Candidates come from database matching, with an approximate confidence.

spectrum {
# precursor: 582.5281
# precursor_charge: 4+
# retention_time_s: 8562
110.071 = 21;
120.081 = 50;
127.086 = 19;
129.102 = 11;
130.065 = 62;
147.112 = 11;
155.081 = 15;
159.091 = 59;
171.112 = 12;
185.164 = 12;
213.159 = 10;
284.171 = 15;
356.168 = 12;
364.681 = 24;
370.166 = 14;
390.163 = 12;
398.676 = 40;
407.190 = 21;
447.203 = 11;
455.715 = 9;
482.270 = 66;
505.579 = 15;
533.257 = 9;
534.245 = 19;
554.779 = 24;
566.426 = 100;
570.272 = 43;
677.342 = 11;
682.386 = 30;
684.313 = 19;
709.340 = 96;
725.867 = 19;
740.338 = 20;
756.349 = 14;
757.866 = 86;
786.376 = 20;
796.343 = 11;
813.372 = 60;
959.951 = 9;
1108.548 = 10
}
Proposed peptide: GRGQGNWGPPGGEM(+15.99)TFSIPTHK (strong)
PTMs: oxidation on M14
Calculated monoisotopic mass: 2326.0913 Da
Mass error: -3.4 ppm
Intensity explained: 68%
From protein: Far upstream element-binding protein 2 (KHSRP, Q92945)
Protein positions: 414-435
Taxon: Homo sapiens
Neutral mass: 2326.083 Da
Identified fragments: 709.34: y13++ | 757.87: y14++ | 482.27: y4 | 813.37: b8 | 159.09: imm. W | 120.08: imm. F | 570.27: b6 | 398.68: b8-NH3++ | 682.39: y6 | 407.19: b8++ | 110.07: imm. H | 786.38: y15++ | 127.09: GP-CO internal | 725.87: y14-CH4SO++ | 505.58: y14+++ | 155.08: GP internal | 284.17: y2 | 370.17: b7-NH3++ | 756.35: b7 | 447.20: b9-NH3++ | 796.34: b8-NH3 | 677.34: y13-CH4SO++ | 129.10: y1-H2O | 147.11: y1 | 455.72: b9++

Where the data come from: Sample from Homo sapiens. Experimental condition: strain: K562; material: nuclei; treatment: UV crosslinking; dose: 0.4 J/cm2 UVC; extract: serial poly(A) RNA interactome capture; method: nanoLC-MS/MS Q Exactive Plus, data-dependent; fraction: strong anion exchange pH 11. The protease here was trypsin. Precursors were fragmented using HCD.